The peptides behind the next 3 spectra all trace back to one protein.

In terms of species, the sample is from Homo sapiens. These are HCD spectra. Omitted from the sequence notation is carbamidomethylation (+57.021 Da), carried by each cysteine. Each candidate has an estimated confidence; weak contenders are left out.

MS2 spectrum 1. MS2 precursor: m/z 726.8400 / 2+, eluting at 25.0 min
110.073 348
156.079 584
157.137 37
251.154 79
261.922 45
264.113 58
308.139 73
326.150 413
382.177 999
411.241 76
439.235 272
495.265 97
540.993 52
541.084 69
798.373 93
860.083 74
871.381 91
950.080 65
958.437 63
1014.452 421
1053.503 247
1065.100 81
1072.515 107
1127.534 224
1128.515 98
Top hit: STHLSESESLPEH - very high, 99%
Assigned peaks:
110.073	immonium H
156.079	y1+
251.154	int(HL)
308.139	b3-H2O+
326.150	b3+
382.177	y3+
411.241	a4+
439.235	b4+
495.265	y4+
798.373	y7+
1014.452	y9+
1053.503	b10-H2O+
1127.534	y10+

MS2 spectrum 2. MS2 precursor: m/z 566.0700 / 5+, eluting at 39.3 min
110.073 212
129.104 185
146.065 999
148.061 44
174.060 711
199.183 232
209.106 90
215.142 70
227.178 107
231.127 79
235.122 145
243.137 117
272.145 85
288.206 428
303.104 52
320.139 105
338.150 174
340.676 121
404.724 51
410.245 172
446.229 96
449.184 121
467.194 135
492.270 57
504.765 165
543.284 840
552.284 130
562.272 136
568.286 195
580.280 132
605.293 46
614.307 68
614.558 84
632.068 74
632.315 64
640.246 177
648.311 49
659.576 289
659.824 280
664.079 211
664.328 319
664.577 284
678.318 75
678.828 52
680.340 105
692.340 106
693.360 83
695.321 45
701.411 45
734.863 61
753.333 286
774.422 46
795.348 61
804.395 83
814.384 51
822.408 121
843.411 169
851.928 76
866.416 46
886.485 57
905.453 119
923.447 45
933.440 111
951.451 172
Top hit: [Acetyl]-MEAHEIIEEPHITMDAEKHPPSKD - very high, 99%
Assigned peaks:
110.073	immonium H
146.065	a1+
174.060	b1+
199.183	int(II-CO)
209.106	int(AH)
215.142	int(IT)
227.178	int(II)
235.122	int(PH)
243.137	int(EI)
272.145	y5++
303.104	b2+
320.139	int(EAH-H2O)
338.150	int(EAH)
340.676	y6++
404.724	y7++
410.245	int(PPSK)
446.229	y4+
467.194	int(EAHE)
504.765	y9++
543.284	y5+
568.286	y15+++
640.246	b5+
678.318	y12++
680.340	y6+
695.321	int(PHITMD)
734.863	y13++
753.333	b6+
843.411	y15-NH3++
851.928	y15++
866.416	b7+

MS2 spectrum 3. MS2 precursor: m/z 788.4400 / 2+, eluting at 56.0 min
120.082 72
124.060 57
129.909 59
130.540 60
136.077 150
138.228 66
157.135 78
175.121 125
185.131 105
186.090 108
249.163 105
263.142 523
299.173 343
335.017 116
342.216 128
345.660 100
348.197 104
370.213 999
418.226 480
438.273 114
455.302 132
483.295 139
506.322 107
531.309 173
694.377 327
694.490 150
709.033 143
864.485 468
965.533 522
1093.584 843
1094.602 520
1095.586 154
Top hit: ALNAIQTGLYIGWR - very high, 99%
Assigned peaks:
136.077	immonium Y
157.135	a2+
175.121	y1+
185.131	b2+
186.090	int(NA)
299.173	b3+
342.216	a4+
370.213	b4+
418.226	y3+
455.302	a5+
483.295	b5+
531.309	y4+
694.377	y5+
864.485	y7+
965.533	y8+
1093.584	y9+

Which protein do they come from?
Protein FAM221B (FAM221B, A6H8Z2).

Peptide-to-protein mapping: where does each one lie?
MEAHEIIEEPHITMDAEKHPPSKD (1-24), STHLSESESLPEH (143-155), ALNAIQTGLYIGWR (241-254).

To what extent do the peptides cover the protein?
13% coverage, from 51 of 402 residues.